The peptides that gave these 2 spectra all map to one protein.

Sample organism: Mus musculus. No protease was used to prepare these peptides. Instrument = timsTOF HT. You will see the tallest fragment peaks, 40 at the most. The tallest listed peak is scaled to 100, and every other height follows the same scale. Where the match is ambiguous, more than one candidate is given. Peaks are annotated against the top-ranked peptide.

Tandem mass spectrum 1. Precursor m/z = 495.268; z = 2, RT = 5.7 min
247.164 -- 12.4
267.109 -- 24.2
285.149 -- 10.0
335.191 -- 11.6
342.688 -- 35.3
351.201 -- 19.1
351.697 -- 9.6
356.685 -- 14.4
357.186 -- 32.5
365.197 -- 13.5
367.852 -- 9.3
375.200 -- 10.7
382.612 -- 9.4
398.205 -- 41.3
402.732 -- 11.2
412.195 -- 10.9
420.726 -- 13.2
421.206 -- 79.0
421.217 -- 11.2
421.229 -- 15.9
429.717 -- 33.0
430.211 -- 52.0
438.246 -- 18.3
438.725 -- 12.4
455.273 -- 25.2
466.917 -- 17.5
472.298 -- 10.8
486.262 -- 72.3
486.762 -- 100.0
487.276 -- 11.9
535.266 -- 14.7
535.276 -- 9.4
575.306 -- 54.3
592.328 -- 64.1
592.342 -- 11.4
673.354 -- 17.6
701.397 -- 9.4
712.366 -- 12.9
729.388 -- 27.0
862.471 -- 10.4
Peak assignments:
398.205,y3 +HEI
535.266,y4 +H
402.732,y6^2 +LR
455.273,b4
592.328,b5 +H
729.388,b6 +H
365.197,b6^2
429.717,b7^2 +E
673.354,y5-18
438.246,b4-17
575.306,b5-17
712.366,b6-17
356.685,b6-17^2
421.206,b7-17^2
701.397,a6
486.262,prec-18^2
486.762,prec-17^2
267.109,internal HE
Top candidate: QGLRHHEI
Match probability: 0.99

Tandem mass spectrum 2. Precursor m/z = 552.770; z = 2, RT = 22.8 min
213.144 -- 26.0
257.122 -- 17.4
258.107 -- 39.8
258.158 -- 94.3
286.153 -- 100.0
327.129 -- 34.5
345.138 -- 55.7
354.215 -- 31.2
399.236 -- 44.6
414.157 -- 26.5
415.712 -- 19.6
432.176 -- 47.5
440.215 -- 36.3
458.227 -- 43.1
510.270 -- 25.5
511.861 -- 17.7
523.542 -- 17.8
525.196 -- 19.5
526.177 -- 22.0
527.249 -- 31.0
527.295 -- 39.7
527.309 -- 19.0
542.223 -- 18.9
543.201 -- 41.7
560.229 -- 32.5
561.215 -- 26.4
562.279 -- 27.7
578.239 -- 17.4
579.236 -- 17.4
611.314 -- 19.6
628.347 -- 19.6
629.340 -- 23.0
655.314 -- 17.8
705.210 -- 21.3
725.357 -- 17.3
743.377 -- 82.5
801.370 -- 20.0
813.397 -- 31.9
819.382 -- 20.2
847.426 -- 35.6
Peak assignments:
578.239,y5
819.382,y7 +LQ
286.153,b2 +WV
399.236,b3 +L
527.295,b4 +Q
628.347,b5 +T
743.377,b6 +D
257.122,y2-18
258.107,y2-17
345.138,y3-17
560.229,y5-18
561.215,y5-17
801.370,y7-18
510.270,b4-17
611.314,b5-17
725.357,b6-18
258.158,a2
Top candidate: WVLQTDSQQ
Match probability: 0.99

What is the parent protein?
Leucine-rich repeat-containing protein 59 (Lrrc59, Q922Q8).

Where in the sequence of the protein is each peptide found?
QGLRHHEI (289-296), WVLQTDSQQ (299-307).

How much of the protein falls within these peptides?
They account for 17 of the protein's 307 residues (6%).